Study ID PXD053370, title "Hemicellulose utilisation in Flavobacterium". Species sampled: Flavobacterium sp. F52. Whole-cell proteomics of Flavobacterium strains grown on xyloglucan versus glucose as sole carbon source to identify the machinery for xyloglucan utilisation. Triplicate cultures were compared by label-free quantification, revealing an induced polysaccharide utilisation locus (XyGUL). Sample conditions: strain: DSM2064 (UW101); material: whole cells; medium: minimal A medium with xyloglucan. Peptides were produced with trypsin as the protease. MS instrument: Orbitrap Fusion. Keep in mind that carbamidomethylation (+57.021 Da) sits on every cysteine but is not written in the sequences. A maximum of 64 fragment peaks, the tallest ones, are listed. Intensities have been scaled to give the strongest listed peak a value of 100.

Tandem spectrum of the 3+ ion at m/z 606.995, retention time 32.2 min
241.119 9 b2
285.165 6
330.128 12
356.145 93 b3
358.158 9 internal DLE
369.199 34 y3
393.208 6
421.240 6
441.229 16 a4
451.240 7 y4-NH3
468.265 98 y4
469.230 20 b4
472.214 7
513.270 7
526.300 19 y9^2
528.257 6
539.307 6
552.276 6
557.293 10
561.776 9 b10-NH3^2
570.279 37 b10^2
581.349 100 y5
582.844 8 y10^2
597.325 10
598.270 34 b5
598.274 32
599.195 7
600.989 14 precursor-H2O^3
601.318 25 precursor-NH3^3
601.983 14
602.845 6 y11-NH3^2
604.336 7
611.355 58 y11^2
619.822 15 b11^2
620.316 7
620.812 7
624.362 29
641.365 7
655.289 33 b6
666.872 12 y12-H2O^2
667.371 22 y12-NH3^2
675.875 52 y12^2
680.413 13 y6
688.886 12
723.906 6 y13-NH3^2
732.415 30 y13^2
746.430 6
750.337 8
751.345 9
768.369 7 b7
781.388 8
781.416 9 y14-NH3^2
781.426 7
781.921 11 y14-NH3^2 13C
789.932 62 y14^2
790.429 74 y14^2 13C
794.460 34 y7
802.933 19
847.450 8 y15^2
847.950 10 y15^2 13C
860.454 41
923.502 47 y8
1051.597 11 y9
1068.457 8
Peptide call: [+26.0157]-VDDLEGLKENVIVGHR
ID confidence: 0.80
Neutral mass: 1817.963 Da